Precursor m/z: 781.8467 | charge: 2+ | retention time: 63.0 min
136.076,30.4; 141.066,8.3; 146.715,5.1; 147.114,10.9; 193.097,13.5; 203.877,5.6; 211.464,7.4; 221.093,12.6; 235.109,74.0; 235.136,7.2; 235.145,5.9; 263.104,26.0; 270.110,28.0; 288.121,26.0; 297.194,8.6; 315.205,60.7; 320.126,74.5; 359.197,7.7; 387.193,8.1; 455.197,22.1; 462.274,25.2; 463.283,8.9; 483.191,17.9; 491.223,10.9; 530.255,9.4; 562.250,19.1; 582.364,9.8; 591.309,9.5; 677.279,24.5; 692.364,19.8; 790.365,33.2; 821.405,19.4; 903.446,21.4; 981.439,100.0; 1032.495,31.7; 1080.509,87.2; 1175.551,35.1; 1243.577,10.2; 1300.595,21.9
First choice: DFGYVC[+57.0215]ETEFPAK
Est. probability: 0.99
Mods: carbamidomethylation on C6; Molecular formula: C71H99N15O23S; Matched intensity: 67%; Cleavages seen: 9 of 12; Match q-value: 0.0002; Observed mass: 1561.679 Da; Order not shown by the fragments: D1-F2, T8-E9, P11-A12
Assigned peaks:
136.076,30.4 = imm(Y); 141.066,8.3 = unknown; 146.715,5.1 = unknown; 147.114,10.9 = y1; 193.097,13.5 = int GY-CO; 203.877,5.6 = unknown; 211.464,7.4 = unknown; 221.093,12.6 = int GY; 235.109,74.0 = a2; 235.136,7.2 = unknown; 235.145,5.9 = unknown; 263.104,26.0 = b2; 270.110,28.0 = unknown; 288.121,26.0 = unknown; 297.194,8.6 = y3-H2O; 315.205,60.7 = y3; 320.126,74.5 = b3; 359.197,7.7 = unknown; 387.193,8.1 = unknown; 455.197,22.1 = a4; 462.274,25.2 = y4; 463.283,8.9 = unknown; 483.191,17.9 = b4; 491.223,10.9 = y8++; 530.255,9.4 = unknown; 562.250,19.1 = unknown; 582.364,9.8 = unknown; 591.309,9.5 = unknown; 677.279,24.5 = unknown; 692.364,19.8 = y6; 790.365,33.2 = unknown; 821.405,19.4 = y7; 903.446,21.4 = unknown; 981.439,100.0 = y8; 1032.495,31.7 = unknown; 1080.509,87.2 = y9; 1175.551,35.1 = unknown; 1243.577,10.2 = y10; 1300.595,21.9 = y11

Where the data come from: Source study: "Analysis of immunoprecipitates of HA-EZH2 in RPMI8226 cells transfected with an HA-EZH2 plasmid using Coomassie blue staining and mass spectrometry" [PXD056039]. This one is from Homo sapiens. Recorded for this sample: strain: RPMI8226; material: myeloma cell line immunoprecipitate; genotype: transfected with HA-EZH2 plasmid; treatment: anti-HA immunoprecipitation (bait HA-EZH2); extract: anti-HA immunoprecipitate, SDS-PAGE gel band, trypsin digest. Protease for the digest: trypsin. Instrument used: LTQ Orbitrap. Fragmentation used: HCD.